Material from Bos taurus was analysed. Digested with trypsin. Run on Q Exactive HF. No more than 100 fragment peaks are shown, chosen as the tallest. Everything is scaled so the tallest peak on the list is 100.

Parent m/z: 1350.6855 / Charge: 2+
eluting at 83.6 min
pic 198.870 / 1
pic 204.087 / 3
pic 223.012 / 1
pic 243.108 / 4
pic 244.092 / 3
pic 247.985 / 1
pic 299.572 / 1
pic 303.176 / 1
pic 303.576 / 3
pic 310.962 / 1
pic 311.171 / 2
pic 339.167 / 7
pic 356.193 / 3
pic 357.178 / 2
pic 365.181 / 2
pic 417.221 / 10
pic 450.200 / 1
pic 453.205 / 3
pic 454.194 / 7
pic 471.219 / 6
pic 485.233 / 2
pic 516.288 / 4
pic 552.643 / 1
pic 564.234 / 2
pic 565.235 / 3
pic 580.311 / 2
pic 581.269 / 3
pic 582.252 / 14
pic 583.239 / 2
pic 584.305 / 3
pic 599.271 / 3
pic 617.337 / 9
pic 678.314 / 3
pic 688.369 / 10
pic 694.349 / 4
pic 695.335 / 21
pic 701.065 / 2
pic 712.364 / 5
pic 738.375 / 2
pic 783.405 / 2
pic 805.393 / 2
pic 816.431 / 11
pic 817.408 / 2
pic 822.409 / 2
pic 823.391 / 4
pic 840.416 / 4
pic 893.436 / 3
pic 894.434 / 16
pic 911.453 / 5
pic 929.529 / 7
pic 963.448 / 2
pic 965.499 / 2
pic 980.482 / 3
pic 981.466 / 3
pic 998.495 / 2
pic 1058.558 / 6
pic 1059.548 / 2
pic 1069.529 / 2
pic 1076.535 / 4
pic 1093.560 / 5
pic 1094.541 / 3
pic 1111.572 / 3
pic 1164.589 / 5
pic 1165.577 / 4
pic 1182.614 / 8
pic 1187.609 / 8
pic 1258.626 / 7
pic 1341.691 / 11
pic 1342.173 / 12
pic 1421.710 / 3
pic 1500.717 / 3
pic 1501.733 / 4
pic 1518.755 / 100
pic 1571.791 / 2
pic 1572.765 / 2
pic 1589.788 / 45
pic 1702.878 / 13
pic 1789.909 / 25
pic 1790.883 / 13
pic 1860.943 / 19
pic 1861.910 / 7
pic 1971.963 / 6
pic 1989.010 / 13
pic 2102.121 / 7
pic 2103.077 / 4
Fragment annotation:
303.176 → y_2 +QR
417.221 → y_3 +N
516.288 → y_4 +V
617.337 → y_5 +T
688.369 → y_6 +A
816.431 → y_7 +Q
929.529 → y_8 +L
1058.558 → y_9 +E
1187.609 → y_10 +E
1258.626 → y_11 +A
1421.710 → y_12 +Y
1518.755 → y_13 +P
1589.788 → y_14 +A
1702.878 → y_15 +L
1789.909 → y_16 +S
1860.943 → y_17 +A
1989.010 → y_18 +Q
243.108 → b_2 +QN
356.193 → b_3 +L
471.219 → b_4 +D
599.271 → b_5 +Q
712.364 → b_6 +L
840.416 → b_7 +Q
911.453 → b_8 +A
998.495 → b_9 +S
1111.572 → b_10 +L
1182.614 → b_11 +A
1501.733 → y_13-NH3
1571.791 → y_14-H2O
1572.765 → y_14-NH3
1971.963 → y_18-NH3
339.167 → b_3-NH3
453.205 → b_4-H2O
454.194 → b_4-NH3
581.269 → b_5-H2O
582.252 → b_5-NH3
694.349 → b_6-H2O
695.335 → b_6-NH3
822.409 → b_7-H2O
823.391 → b_7-NH3
893.436 → b_8-H2O
894.434 → b_8-NH3
980.482 → b_9-H2O
981.466 → b_9-NH3
1093.560 → b_10-H2O
1094.541 → b_10-NH3
1164.589 → b_11-H2O
1165.577 → b_11-NH3
1341.691 → precursor-H2O^2+
1342.173 → precursor-NH3^2+
244.092 → internal DQ
357.178 → internal LDQ
485.233 → internal DQLQ
Peptide candidates:
- QNLDQLQASLAPYAEELQATVNQR (99%)
Mods: none
Theoretical neutral mass: 2699.3515 Da
Precursor error: +1.8 ppm
Share of listed intensity explained: 84%
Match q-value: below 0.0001
Protein: Apolipoprotein A-IV (APOA4, Q32PJ2)
Location: 170-193
Species: Bos taurus
Order not shown by the fragments: Q1-N2, Q23-R24